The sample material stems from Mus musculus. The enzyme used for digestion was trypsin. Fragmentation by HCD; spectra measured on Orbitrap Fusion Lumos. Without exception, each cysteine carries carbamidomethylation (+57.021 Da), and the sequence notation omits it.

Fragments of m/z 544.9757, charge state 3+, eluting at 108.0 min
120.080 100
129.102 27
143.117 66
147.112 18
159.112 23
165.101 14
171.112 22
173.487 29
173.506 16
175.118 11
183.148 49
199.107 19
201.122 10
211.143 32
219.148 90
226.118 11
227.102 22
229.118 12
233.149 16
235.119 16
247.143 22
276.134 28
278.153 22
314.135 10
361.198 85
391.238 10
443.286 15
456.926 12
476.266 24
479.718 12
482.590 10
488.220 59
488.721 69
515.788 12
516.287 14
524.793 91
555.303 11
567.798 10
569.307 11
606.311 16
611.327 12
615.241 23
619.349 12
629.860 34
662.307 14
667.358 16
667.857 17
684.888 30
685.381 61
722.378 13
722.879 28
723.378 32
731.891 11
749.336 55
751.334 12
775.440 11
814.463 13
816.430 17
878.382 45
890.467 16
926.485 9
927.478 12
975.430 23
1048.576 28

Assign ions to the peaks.
- imm(F), 120.080
- y9++, 524.793
- a2, 219.148
- y12-NH3++, 685.381
- y11++, 629.860
- y12-H2O++, 684.888
- y9, 1048.576
- y8++, 476.266
- b2, 247.143
- y2, 233.149
- y4, 443.286
- y9-H2O++ 13C, 516.287
- y7, 814.463
- y9-H2O++, 515.788

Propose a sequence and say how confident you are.
VFQPLPHENKPLTL (0.99)

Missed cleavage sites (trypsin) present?
No site was missed.

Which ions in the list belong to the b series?
b2.

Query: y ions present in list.
y2, y4, y7, y8, y9 and y11.